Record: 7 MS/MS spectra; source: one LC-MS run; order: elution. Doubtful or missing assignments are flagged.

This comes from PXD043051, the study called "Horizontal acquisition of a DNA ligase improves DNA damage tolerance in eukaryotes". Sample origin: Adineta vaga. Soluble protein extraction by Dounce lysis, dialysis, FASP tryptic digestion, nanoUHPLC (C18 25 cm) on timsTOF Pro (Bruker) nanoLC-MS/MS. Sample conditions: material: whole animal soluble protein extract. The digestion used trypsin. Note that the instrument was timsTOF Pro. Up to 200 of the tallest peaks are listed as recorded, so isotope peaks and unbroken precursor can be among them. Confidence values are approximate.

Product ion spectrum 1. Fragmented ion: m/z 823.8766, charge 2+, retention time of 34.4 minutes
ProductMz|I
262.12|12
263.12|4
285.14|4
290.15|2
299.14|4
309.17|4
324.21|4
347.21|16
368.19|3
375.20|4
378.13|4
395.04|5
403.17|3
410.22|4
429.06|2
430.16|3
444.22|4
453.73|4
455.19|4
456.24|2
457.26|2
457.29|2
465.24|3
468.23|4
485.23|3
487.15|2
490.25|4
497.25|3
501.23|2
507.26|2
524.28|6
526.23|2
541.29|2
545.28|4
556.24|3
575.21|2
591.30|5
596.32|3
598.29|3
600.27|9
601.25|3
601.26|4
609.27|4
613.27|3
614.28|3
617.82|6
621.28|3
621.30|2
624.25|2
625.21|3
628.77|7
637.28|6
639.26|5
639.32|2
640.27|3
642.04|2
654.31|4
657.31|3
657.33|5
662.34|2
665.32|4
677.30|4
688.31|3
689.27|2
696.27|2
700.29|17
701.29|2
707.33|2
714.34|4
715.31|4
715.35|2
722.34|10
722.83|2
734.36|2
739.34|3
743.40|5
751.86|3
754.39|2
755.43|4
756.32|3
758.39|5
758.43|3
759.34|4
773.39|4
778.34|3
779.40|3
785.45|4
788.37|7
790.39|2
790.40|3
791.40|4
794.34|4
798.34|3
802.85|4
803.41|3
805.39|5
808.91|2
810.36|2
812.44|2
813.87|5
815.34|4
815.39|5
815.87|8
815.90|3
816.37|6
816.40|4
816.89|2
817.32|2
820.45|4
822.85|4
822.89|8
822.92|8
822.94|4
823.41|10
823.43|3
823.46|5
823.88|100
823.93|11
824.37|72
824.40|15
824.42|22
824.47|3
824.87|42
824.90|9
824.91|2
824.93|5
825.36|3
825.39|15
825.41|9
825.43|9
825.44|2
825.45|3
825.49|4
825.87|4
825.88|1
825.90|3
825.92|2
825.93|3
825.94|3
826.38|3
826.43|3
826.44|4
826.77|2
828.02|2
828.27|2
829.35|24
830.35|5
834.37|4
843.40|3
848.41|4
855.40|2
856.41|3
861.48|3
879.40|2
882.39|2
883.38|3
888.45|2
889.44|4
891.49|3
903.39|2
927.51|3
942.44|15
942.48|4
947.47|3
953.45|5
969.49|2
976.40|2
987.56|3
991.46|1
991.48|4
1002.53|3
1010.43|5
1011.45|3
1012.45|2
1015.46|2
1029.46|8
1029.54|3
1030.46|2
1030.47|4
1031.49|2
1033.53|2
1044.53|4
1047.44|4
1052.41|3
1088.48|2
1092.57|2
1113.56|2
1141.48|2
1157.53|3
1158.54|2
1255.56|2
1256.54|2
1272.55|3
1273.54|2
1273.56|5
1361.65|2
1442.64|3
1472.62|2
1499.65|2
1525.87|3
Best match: FGGIDQSIESEGHDR - almost certain
Molecular formula: C68H103N21O27
Intensity explained: 32%
Stretches of unproven order: F1-G2, E11-H13
Assigned peaks: b3 at 262.12, b3 13C at 263.12, y2 at 290.15, a4 at 347.21, b4 at 375.20, b6-H2O at 600.27, b6-NH3 at 601.26, y5 at 613.27, y6 at 700.29, y6 13C at 701.29, precursor^2 at 823.88, precursor^2 13C at 824.37, y7 at 829.35, y7 13C at 830.35, y8 at 942.44, b9 at 947.47, y9-H2O at 1011.45, y9-H2O 13C at 1012.45, y9 at 1029.46, y9 13C at 1030.47, y10 at 1157.53, y11 at 1272.55, y11 13C at 1273.56, y13 at 1442.64, b14 at 1472.62

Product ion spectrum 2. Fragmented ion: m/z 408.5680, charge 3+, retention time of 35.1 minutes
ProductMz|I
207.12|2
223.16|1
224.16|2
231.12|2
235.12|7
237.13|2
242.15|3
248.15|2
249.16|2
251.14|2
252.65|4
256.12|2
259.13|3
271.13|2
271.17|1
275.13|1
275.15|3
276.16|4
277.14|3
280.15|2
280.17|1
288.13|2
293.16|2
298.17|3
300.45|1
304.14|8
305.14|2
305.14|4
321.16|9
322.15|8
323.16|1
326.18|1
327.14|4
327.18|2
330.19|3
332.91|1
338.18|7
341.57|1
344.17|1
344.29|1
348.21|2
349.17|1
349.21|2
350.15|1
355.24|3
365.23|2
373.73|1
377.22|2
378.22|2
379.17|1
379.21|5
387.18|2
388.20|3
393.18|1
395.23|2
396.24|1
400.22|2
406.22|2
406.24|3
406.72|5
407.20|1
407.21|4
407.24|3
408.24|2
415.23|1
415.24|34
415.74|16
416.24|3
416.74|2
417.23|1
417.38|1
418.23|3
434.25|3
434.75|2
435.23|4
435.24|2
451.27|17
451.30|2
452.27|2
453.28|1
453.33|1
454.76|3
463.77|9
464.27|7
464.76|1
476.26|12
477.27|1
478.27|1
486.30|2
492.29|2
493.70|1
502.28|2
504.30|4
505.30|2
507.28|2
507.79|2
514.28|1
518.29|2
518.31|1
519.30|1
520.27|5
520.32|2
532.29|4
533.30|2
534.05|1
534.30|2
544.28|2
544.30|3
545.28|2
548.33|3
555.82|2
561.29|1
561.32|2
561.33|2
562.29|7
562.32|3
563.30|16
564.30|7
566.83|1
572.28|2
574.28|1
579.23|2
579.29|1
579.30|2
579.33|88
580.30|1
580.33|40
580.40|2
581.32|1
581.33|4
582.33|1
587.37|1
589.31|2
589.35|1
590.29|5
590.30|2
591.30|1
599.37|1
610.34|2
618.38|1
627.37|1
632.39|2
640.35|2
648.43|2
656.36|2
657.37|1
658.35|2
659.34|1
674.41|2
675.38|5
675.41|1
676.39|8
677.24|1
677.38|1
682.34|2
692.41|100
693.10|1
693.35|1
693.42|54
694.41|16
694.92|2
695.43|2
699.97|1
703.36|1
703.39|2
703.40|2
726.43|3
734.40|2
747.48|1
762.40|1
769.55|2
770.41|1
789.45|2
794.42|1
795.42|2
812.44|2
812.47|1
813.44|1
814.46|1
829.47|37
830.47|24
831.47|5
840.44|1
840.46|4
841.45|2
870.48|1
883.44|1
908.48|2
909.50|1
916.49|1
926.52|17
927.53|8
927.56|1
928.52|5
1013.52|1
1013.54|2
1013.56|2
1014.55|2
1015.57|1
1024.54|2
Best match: PISPHIQIYR - about even or PISPHLQIYR - about even
The sequence fits with Ile and with Leu.
Assigned peaks (first sequence): internal-PH-CO at 207.12, internal-PH at 235.12, internal-IQ at 242.15, b3-H2O at 280.17, internal-SPH-H2O at 304.14, internal-SPH-H2O 13C at 305.14, y2-NH3 at 321.16, internal-SPH at 322.15, internal-SPH 13C at 323.16, y2 at 338.18, internal-PHI at 348.21, internal-IQI at 355.24, b4-H2O at 377.22, internal-HIQ at 379.21, b4 at 395.23, y6-NH3^2 at 406.72, y6^2 at 415.24, y6^2 13C at 415.74, y6^2 13C2 at 416.24, y3 at 451.27, y3 13C at 452.27, y7^2 at 463.77, y7^2 13C at 464.27, internal-PHIQ at 476.26, internal-PHIQ 13C at 477.27, a5 at 504.30, a5 13C at 505.30, y8^2 at 507.28, y8^2 13C at 507.79, b5-H2O at 514.28, b5 at 532.29, y4-H2O at 561.32, y4 at 579.33, y4 13C at 580.33, y4 13C2 at 581.33, internal-PHIQI at 589.35, y5-NH3 at 675.38, y5 at 692.41, y5 13C at 693.42, y5 13C2 at 694.41, y6-NH3 at 812.44, y6 at 829.47, y6 13C at 830.47, y6 13C2 at 831.47, y7-NH3 at 909.50, y7 at 926.52, y7 13C at 927.53, y8 at 1013.56

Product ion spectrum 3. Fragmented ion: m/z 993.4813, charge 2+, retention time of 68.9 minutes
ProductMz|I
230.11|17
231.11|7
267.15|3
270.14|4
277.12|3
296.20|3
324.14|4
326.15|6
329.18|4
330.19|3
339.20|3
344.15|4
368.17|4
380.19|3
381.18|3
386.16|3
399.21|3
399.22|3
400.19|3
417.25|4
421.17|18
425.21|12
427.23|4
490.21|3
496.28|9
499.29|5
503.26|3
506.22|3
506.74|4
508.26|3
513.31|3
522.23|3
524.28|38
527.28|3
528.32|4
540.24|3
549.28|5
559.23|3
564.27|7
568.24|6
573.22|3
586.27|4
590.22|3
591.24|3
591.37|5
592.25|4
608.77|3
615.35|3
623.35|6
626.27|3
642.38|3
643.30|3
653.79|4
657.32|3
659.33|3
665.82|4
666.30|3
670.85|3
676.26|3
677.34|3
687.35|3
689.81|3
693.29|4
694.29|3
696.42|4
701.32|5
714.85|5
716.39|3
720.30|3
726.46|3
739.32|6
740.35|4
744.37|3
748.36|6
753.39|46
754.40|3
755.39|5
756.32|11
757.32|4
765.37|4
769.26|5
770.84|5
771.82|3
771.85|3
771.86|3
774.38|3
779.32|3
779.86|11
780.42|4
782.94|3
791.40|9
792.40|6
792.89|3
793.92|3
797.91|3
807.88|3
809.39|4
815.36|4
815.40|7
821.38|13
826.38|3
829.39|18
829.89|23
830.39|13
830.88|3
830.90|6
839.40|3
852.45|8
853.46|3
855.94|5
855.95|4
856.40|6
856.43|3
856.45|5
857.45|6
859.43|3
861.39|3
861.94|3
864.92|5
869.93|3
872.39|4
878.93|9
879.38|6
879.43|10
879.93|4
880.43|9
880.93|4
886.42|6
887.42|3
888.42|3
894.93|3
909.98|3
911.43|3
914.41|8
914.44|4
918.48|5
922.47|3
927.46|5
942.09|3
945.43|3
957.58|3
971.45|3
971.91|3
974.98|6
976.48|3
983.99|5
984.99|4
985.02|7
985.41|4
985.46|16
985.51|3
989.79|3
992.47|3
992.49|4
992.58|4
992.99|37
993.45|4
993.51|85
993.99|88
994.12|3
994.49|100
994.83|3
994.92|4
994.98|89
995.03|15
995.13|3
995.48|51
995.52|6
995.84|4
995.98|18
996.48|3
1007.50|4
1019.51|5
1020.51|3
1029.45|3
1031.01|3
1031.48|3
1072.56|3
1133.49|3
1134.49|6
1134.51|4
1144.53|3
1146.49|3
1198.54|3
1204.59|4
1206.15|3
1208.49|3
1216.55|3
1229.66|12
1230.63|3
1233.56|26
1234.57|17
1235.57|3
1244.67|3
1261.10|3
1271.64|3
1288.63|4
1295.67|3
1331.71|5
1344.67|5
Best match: WHQTFDVGYVPNNVVPN - almost certain
Molecular formula: C92H128N24O26
Intensity explained: 23%
Stretches of unproven order: W1-H2, Q3-D6
Assigned peaks: y2 at 230.11, internal-VVP at 296.20, b2 at 324.14, internal-PNN at 326.15, y3 at 329.18, internal-VPNN at 425.21, internal-NNVV at 427.23, internal-PNNVV at 524.28, b10-NH3^2 at 608.77, b11^2 at 665.82, y7 at 753.39, b13-H2O^2 at 770.84, b13^2 at 779.86, b6 at 815.36, b14^2 at 829.39, b14^2 13C at 829.89, b14^2 13C2 at 830.39, b14^2 13C3 at 830.88, y8 at 852.45, y8 13C at 853.46, b15-H2O^2 at 869.93, b15^2 at 878.93, b15^2 13C at 879.43, b15^2 13C2 at 879.93, a7 at 886.42, a7 13C at 887.42, a7 13C2 at 888.42, b7 at 914.41, b16^2 at 927.46, b8 at 971.45, y10 at 1072.56, b9 at 1134.49, b10-NH3 at 1216.55, b10 at 1233.56, b10 13C at 1234.57, b10 13C2 at 1235.57

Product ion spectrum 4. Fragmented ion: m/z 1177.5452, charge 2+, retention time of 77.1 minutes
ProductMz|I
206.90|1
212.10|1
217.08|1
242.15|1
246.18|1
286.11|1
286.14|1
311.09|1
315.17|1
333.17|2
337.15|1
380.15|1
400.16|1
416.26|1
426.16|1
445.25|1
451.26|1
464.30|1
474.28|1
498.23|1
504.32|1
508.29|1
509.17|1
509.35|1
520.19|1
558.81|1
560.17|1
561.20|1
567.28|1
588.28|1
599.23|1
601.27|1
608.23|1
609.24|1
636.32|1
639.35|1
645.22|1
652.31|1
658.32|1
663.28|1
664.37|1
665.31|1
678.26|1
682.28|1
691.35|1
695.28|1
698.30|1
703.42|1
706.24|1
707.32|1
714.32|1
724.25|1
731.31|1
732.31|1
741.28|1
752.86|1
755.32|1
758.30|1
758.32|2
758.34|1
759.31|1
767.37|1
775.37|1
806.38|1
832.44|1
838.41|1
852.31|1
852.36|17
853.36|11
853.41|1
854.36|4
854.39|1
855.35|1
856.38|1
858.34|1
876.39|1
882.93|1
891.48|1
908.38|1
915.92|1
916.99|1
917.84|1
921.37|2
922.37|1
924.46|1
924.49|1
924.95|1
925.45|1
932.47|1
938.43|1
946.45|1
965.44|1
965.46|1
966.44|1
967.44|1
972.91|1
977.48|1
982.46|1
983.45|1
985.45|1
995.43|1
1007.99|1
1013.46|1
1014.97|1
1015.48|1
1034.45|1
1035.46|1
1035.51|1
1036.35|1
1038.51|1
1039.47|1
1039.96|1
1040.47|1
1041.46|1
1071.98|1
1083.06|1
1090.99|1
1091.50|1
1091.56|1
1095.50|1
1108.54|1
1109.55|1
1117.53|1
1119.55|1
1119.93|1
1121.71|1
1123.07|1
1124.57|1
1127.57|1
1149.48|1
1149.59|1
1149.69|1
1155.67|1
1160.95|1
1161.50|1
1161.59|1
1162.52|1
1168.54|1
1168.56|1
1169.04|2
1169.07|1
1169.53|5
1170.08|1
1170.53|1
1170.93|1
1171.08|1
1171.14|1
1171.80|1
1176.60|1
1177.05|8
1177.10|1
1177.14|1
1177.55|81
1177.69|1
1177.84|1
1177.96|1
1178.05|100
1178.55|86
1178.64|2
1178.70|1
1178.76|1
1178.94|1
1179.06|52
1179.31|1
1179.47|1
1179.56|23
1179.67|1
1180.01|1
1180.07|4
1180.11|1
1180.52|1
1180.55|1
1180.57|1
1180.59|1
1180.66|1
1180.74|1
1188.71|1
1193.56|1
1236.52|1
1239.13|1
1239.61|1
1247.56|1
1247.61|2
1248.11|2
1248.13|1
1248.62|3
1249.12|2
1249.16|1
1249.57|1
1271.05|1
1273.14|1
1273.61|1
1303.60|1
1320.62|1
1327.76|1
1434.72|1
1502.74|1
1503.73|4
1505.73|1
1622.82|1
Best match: no confident match

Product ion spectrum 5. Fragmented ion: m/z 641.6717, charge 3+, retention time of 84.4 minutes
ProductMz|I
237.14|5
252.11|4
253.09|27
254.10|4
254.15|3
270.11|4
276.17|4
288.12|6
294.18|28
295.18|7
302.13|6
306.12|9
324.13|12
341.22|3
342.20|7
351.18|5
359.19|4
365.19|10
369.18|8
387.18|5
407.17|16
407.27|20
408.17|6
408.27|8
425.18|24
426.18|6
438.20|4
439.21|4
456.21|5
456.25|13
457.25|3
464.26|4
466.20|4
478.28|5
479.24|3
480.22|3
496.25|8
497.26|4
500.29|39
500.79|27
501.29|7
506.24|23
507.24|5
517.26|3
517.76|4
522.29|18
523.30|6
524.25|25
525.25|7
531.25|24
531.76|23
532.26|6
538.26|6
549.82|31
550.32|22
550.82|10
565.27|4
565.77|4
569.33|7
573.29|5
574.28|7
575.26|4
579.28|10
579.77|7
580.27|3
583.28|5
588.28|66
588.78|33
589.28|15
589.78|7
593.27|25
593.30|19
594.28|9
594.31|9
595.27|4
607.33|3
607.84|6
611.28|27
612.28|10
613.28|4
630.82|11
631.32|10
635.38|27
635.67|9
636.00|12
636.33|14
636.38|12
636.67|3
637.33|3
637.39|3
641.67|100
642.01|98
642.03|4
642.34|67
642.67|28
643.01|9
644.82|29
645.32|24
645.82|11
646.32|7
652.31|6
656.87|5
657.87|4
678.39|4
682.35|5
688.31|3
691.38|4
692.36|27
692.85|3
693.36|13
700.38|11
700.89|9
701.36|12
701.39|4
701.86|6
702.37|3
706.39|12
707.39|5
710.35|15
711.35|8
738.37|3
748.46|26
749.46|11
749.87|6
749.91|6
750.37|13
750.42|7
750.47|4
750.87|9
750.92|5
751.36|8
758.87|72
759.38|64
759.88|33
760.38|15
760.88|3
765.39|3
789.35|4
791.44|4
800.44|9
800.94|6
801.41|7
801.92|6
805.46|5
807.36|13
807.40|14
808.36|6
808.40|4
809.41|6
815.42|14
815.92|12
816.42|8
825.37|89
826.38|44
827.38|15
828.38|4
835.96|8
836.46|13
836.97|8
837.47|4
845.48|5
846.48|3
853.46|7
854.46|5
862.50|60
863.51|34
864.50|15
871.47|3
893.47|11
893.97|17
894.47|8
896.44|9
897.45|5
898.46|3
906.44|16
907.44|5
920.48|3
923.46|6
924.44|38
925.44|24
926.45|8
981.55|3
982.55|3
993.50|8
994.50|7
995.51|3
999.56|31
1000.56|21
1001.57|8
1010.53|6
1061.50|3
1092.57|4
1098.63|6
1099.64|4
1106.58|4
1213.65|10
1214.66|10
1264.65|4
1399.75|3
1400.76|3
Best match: not identified

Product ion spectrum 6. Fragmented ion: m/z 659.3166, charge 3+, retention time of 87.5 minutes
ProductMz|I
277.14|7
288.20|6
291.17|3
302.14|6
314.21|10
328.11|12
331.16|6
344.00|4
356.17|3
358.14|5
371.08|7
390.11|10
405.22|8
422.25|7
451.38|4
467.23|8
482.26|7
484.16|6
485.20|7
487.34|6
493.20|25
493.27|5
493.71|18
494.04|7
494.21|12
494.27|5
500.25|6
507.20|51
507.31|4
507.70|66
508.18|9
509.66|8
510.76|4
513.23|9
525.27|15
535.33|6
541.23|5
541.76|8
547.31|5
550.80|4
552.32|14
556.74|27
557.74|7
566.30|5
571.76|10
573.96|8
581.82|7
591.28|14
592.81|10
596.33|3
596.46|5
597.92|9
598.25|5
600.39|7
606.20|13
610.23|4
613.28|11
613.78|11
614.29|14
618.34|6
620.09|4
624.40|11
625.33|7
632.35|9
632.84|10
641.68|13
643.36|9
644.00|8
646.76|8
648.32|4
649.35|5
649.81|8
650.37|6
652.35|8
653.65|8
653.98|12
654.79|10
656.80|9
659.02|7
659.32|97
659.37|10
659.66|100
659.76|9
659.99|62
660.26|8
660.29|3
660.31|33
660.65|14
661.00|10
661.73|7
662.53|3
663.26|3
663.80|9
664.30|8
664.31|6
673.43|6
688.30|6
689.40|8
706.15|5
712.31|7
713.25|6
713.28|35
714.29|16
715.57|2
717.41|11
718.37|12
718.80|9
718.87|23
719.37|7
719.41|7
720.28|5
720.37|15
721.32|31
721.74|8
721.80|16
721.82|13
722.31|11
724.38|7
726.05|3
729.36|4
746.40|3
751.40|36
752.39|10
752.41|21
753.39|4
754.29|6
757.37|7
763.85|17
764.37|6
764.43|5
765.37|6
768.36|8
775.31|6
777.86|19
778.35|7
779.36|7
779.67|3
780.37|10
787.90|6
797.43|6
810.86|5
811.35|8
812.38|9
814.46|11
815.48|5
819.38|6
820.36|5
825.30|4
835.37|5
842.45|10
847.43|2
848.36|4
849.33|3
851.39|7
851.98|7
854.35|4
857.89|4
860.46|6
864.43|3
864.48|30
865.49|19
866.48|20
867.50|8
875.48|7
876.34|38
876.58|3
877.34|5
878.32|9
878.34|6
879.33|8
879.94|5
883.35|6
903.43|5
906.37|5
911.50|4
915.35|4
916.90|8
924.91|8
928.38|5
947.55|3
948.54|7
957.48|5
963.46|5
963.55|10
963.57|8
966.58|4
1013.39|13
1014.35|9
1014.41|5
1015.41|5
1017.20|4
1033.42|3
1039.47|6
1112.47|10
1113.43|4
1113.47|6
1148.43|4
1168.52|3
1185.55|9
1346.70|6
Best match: C(pyrocam)IFHGDYHVLTDIFQK - more likely than not
Assigned peaks: internal-VLT at 314.21, y3-NH3 at 405.22, y3 at 422.25, b8^2 at 507.20, b8^2 13C at 507.70, a4 at 513.23, y4 at 535.33, b4 at 541.23, b9^2 at 556.74, y14^3 at 573.96, b5 at 598.25, b10^2 at 613.28, b10^2 13C at 613.78, y10^2 at 632.35, precursor-NH3^3 at 653.65, precursor-NH3^3 13C at 653.98, b11-H2O^2 at 654.79, precursor^3 at 659.32, precursor^3 13C at 659.66, precursor^3 13C2 at 659.99, b11^2 at 663.80, b11^2 13C at 664.31, b12-H2O^2 at 712.31, b6 at 713.28, b6 13C at 714.29, y12^2 at 718.37, b12^2 at 721.32, b12^2 13C at 721.82, y6 at 751.40, y6 13C at 752.41, b13^2 at 777.86, b14^2 at 851.39, y7 at 864.48, b7 at 876.34, b7 13C at 877.34, y8 at 963.55, b8 at 1013.39, b9 at 1112.47, b9 13C at 1113.47

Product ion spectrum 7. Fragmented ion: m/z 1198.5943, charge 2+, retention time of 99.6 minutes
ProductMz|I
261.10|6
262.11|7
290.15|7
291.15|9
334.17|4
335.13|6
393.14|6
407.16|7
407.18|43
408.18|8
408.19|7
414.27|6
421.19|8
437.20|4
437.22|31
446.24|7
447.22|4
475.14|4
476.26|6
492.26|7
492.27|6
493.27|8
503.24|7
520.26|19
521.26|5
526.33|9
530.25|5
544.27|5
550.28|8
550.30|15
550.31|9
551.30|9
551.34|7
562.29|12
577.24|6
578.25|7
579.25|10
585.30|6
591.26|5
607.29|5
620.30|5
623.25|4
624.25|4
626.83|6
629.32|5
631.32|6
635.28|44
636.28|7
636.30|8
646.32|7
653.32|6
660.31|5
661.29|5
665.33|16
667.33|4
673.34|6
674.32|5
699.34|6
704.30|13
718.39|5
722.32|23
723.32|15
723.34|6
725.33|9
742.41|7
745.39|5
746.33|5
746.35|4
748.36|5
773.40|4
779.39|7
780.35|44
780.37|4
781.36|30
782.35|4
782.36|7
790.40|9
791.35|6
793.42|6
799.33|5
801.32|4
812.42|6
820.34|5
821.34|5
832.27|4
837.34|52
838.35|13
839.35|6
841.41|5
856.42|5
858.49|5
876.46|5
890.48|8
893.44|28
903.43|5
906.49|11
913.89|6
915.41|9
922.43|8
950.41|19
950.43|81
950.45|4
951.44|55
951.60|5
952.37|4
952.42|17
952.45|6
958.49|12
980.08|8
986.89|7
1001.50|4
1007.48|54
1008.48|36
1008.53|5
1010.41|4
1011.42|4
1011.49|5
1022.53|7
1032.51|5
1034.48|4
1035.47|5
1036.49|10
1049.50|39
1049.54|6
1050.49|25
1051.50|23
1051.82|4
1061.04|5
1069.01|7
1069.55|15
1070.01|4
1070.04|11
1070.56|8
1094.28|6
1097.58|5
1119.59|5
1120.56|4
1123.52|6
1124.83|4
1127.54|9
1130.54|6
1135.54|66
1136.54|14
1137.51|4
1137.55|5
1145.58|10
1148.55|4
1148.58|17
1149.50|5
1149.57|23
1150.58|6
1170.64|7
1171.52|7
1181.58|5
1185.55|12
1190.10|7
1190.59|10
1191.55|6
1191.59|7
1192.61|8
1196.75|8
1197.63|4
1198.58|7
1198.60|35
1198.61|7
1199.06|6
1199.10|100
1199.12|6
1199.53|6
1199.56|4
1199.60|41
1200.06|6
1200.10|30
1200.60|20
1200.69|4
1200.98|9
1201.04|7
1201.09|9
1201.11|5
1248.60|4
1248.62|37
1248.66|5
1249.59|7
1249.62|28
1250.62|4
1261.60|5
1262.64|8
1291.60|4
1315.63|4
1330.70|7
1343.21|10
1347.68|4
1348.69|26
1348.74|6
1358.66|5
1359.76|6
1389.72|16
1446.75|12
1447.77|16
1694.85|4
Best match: no confident match